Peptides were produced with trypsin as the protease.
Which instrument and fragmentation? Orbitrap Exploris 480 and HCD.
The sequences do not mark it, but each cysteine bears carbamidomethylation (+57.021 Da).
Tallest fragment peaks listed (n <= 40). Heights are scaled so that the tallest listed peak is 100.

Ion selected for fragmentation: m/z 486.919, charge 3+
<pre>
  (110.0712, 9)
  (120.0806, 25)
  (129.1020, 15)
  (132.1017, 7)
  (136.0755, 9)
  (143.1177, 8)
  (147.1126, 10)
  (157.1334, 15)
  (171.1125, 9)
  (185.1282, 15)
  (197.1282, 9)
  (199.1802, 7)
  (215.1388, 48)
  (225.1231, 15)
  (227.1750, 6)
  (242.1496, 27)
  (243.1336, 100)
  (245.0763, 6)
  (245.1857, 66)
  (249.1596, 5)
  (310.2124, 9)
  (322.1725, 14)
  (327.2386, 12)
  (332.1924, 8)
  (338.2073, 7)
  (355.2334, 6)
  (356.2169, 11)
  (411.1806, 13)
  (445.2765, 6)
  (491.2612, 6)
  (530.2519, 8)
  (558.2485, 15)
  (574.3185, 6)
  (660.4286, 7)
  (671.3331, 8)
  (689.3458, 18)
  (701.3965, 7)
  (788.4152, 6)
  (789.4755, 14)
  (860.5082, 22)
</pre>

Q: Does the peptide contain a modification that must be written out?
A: No, there is none to report.

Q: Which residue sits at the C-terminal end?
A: Lysine (K).

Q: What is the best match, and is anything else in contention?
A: LCHFIVDELNAK
Confidence in the match: firm
Other contenders: -

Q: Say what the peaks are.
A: immonium H = 110.0712, immonium F = 120.0806, y1-H2O = 129.1020, y1 = 147.1126, y3 = 332.1924, b3 = 411.1806, y4 = 445.2765, a4 = 530.2519, b4 = 558.2485, y5 = 574.3185, b5 = 671.3331, y6 = 689.3458, y7 = 788.4152

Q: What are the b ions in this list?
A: b3, b4 and b5.